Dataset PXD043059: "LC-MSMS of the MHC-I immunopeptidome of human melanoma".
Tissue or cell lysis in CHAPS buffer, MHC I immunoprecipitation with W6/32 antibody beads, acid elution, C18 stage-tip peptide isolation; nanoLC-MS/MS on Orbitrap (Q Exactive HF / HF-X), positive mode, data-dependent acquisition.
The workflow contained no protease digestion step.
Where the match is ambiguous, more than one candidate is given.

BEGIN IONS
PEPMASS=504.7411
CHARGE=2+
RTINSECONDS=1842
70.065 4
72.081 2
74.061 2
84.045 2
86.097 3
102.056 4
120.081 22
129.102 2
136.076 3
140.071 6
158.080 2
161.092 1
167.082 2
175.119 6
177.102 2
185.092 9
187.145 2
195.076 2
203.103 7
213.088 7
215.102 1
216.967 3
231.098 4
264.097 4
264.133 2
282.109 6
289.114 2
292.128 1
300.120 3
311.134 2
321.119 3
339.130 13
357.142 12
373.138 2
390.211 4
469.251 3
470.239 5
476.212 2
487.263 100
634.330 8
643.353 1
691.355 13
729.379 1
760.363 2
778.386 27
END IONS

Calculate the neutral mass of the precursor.
Mass (neutral) 1007.468 Da, computed as (m/z − 1.00728) × 2.

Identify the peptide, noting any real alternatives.
ETSGFPSQR (0.99)

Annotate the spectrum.
175.119 y1 | 390.211 y3 | 487.263 y4 | 634.330 y5 | 691.355 y6 | 778.386 y7 | 231.098 b2 | 469.251 y4-H2O | 470.239 y4-NH3 | 213.088 b2-H2O | 300.120 b3-H2O | 357.142 b4-H2O | 102.056 a1 | 203.103 a2 | 167.082 int(PS-H2O) | 185.092 int(PS) | 292.128 int(SGF) | 70.065 imm P | 74.061 imm T | 84.045 imm E-H2O | 120.081 imm F

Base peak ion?
For m/z 487.263, the assignment is y4: the last 4 residues (PSQR), charge 1+.

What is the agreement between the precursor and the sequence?
By calculation the m/z is 504.7409, which means an error of +0.4 ppm.

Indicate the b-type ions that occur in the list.
b2.